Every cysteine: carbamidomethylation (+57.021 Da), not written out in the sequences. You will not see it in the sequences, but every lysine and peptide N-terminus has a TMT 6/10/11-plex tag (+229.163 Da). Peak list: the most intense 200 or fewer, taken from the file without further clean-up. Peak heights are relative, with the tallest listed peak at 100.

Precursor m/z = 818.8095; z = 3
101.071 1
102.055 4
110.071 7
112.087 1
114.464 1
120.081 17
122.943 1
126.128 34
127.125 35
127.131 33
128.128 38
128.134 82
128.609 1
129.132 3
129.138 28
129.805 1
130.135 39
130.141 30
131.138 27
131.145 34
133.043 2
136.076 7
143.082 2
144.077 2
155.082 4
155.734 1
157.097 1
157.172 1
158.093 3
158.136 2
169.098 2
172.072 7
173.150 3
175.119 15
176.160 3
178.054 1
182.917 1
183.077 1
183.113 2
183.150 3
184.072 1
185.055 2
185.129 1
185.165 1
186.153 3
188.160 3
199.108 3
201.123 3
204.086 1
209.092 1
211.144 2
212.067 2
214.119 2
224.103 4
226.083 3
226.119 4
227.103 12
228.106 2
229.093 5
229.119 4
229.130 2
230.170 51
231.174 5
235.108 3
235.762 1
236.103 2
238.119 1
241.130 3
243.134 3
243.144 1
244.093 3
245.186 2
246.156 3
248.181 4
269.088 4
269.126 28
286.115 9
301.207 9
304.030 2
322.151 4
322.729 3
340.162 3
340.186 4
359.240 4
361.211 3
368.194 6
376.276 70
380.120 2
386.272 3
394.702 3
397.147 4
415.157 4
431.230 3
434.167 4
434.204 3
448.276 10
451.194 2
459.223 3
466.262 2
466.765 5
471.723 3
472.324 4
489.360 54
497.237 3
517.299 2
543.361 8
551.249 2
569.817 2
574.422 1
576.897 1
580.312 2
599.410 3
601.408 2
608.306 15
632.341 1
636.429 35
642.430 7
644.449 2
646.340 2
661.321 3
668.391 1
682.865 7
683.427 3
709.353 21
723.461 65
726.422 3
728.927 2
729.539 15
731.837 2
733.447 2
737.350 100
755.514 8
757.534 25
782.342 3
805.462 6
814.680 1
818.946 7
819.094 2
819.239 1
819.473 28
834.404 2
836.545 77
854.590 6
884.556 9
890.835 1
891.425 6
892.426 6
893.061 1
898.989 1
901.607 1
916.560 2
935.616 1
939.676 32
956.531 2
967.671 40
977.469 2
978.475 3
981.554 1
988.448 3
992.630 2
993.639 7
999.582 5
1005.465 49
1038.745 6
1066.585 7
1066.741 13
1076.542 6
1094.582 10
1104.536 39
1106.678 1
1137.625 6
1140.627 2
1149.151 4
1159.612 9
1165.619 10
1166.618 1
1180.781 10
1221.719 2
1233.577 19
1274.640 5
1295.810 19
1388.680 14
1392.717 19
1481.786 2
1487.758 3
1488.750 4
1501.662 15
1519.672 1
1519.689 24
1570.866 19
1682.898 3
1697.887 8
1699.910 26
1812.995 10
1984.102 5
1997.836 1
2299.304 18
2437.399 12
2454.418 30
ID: GKLPIVNDCDELVAIIAR
ID confidence: near certain, 99%
Close rivals: none found
Modified residues: only the fixed ones
Molecular formula: C103[13C]8H190N26[15N]2O31S
Matched intensity: 43%
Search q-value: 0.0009
Observed mass: 2453.407 Da
Explained peaks: 102.055 (imm. E), 112.087 (imm. R-NH3), 126.128 (tag reporter), 127.125 (tag reporter), 127.131 (tag reporter), 128.128 (tag reporter), 128.134 (tag reporter), 129.132 (tag reporter), 129.138 (tag reporter), 130.135 (tag reporter), 130.141 (tag reporter), 131.138 (tag reporter), 131.145 (tag reporter), 133.043 (imm. C(cam)), 158.093 (y1-NH3), 175.119 (y1), 229.130 (y2-NH3), 230.170 (cleaved tag), 231.174 (cleaved tag isotope), 246.156 (y2), 322.729 (b2 2+), 359.240 (y3), 472.324 (y4), 543.361 (y5), 580.312 (y10 2+), 642.430 (y6), 644.449 (b2), 729.539 (a3), 755.514 (y7), 757.534 (b3), 854.590 (b4), 884.556 (y8), 939.676 (a5), 956.531 (b13 2+), 967.671 (b5), 999.582 (y9), 1038.745 (a6), 1066.741 (b6), 1159.612 (y10), 1180.781 (b7), 1274.640 (y11), 1295.810 (b8), 1388.680 (y12), 1487.758 (y13), 1488.750 (y13 isotope), 1570.866 (b10), 1682.898 (b11-NH3), 1697.887 (y15), 1699.910 (b11), 1812.995 (b12), 2454.418 (parent)

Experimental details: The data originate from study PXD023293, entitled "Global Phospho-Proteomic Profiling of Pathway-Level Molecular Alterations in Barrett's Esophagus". Sample from Homo sapiens. Conditions of this sample: material: esophageal biopsy; multiplexed: Barrett's esophagus, paired adjacent normal and non-Barrett's control biopsies. The proteins were cleaved with trypsin. Mass spectrometer used: Q Exactive HF-X. The peak lists were processed by MaxQuant, which moves fragments of known charge to their 1+ m/z.